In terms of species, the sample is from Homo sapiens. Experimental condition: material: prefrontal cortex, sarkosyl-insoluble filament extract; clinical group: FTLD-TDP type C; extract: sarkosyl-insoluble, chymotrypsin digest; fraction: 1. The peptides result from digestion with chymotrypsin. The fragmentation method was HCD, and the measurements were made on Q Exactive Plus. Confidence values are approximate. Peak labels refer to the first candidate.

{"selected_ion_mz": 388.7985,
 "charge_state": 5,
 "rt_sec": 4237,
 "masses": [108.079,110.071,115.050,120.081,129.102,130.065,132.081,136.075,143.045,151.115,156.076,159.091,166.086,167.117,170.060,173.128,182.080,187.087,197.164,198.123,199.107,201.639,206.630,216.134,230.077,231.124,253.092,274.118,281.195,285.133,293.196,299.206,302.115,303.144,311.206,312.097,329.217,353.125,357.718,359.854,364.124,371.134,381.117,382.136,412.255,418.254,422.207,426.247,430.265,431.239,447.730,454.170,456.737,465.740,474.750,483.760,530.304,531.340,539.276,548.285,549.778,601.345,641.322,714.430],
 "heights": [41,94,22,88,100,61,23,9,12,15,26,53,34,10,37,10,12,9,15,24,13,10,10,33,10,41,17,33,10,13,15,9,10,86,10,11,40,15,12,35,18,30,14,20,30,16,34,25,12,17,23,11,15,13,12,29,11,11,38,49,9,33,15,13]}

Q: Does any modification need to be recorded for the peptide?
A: No, none.

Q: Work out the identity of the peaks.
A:
mz,ion
166.086,y1+
303.144,y2+
431.239,y3+
530.304,y4+
601.345,y5+
714.430,y6+
357.718,y6++
426.247,y7++
483.760,y8++
548.285,y9++
641.322,y10++
216.134,b2+
329.217,b3+
430.265,b4+
285.133,y2-H2O+
474.750,y8-H2O++
539.276,y9-H2O++
198.123,b2-H2O+
199.107,b2-NH3+
311.206,b3-H2O+
412.255,b4-H2O+
206.630,b4-H2O++
230.077,int. ND
253.092,int. DH
274.118,int. DW-CO
299.206,int. AVK
302.115,int. DW
364.124,int. EDH-H2O
382.136,int. EDH
110.071,imm. H
120.081,imm. F
159.091,imm. W

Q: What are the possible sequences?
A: KSLTNDWEDHLAVKHF
Match confidence: 99%
Lower-ranked matches: -